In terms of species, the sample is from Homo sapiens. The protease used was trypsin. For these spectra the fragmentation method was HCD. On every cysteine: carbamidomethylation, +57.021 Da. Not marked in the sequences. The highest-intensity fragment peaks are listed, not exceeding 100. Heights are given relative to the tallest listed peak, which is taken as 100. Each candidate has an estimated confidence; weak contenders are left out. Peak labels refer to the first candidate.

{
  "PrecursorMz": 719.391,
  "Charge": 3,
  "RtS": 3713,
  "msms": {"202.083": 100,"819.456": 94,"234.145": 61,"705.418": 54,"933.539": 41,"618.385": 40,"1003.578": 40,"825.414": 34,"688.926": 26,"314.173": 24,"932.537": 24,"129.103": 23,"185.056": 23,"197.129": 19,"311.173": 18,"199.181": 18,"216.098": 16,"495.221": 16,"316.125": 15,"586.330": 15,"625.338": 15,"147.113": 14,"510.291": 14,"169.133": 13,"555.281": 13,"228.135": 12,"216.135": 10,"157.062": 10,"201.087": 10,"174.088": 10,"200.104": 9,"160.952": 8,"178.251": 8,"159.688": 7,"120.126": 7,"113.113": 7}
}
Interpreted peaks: y1 +K (147.113) | y2 +S (234.145) | y6 (618.385) | y7 +S (705.418) | y8 +N (819.456) | y9 +I (932.537) | y10 +A (1003.578) | b2 +NS (202.083) | b3 +N (316.125) | b6 +PVI (625.338) | b8 +AE (825.414) | y1-18 (129.103) | y2-18 (216.135) | b2-17 (185.056) | b5-17 (495.221) | a2 (174.088) | int PV-28 (169.133) | int PV (197.129) | int QA (200.104) | int AE (201.087) | int SQ (216.098) | int IN (228.135) | int NPV (311.173) | int IAE (314.173) | int PVIAE (510.291)
First choice: NSNPVIAELSQAINSGTLLSK (99%)
Mods: none; Backbone bonds with an ion: 11 of 20; Protein match: Phosphatase and actin regulator 4 (PHACTR4, Q8IZ21); Species: Homo sapiens; Observed mass: 2155.151 Da; Residues whose order the peaks leave open: N1-S2, P4-I6, A7-E8, L9-Q11, G16-L19